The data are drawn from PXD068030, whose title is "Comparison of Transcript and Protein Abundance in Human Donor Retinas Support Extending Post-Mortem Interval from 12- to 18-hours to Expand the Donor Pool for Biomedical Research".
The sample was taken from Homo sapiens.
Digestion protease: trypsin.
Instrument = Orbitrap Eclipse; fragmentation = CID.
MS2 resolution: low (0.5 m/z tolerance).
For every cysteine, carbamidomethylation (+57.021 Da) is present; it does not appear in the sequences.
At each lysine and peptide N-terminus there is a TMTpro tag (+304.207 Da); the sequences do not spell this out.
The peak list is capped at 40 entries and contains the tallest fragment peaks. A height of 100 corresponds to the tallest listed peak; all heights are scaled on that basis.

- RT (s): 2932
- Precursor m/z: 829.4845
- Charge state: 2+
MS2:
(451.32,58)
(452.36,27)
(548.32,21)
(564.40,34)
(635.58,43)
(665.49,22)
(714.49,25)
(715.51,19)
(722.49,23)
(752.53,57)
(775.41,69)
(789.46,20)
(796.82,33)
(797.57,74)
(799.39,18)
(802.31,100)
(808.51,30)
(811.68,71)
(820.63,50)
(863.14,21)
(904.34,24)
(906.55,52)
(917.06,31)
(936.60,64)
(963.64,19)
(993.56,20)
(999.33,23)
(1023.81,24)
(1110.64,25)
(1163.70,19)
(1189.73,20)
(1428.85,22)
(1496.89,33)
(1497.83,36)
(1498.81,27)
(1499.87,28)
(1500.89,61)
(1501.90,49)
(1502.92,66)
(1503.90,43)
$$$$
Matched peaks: y1 451.32, y2 564.40, y3 665.49, y4 752.53, y6 936.60, y7 1023.81, y8 1110.64, b2 548.32, b4 722.49, b6 906.55, b7 993.56, b9-H2O 1189.73, parent-H2O^2 820.63
Proposed peptide: NESSLASTLK
Assignment confidence: 0.99
Modified residues: only the fixed ones
Chemical formula: C59[13C]14H126N14[15N]4O24
Precursor mass error: +0.1 ppm
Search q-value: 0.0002
Protein: Vacuolar ATPase assembly integral membrane protein VMA21 (VMA21, Q3ZAQ7)
Residues: 19-28
Observed mass: 1656.954 Da
Residues the ladder does not order: N1-E2, L5-A6